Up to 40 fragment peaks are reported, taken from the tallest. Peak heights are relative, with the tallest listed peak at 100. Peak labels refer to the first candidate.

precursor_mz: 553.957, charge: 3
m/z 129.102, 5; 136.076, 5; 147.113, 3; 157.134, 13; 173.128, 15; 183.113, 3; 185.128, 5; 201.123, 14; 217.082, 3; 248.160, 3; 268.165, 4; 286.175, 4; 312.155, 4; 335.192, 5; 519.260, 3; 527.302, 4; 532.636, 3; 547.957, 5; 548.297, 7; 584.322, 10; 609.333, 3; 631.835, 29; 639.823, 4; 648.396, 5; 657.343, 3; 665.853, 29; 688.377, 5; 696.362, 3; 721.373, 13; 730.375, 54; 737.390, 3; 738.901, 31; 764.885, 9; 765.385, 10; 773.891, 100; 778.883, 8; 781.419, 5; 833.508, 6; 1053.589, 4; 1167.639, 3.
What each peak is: y1-H2O 129.102 | Imm-Y 136.076 | y1 147.113 | a2 173.128 | b2-H2O 183.113 | b2 201.123 | internal SE 217.082 | y2 248.160 | b3-H2O 312.155 | y3 335.192 | y10++ 527.302 | prec-H2O+++ 547.957 | prec-H2O+++ isotope 548.297 | y11++ 584.322 | y6 648.396 | y12-NH3++ 657.343 | y12++ 665.853 | y13-H2O++ 721.373 | y13++ 730.375 | y14-H2O++ 764.885 | y14-NH3++ 765.385 | y14++ 773.891 | y8 833.508 | y10 1053.589 | y11 1167.639
Candidate peptides: {"LSEYNGYGKSLLSTK": "very high, 99%"}
Modified residues: none
Chemical formula: C74H118N18O25
Cleavages seen: 10 of 14
Measured neutral mass: 1658.849 Da
Residues whose order the peaks leave open: G6-Y7, G8-K9, S10-L12

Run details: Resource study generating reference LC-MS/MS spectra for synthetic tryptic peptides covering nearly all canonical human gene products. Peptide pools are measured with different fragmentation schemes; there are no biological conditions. Experimental condition: run type: standard. Peptide fragmentation: HCD. No biological sample was used; the peptides were synthesised.